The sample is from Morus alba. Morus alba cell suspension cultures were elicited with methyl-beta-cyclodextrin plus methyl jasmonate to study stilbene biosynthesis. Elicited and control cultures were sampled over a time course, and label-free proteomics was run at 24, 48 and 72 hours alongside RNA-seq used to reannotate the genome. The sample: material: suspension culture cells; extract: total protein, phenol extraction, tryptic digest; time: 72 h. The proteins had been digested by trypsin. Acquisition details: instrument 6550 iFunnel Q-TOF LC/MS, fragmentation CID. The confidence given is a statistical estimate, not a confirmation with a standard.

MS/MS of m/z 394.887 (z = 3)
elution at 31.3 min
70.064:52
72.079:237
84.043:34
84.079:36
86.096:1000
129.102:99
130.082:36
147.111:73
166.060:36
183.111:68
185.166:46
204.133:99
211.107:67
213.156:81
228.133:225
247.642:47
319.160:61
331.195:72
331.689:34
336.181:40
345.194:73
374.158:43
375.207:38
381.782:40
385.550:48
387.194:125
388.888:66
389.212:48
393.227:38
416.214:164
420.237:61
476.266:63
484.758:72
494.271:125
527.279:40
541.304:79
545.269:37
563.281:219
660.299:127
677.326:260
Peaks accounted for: none
Likeliest peptide: unknown
Observed mass: 1181.639 Da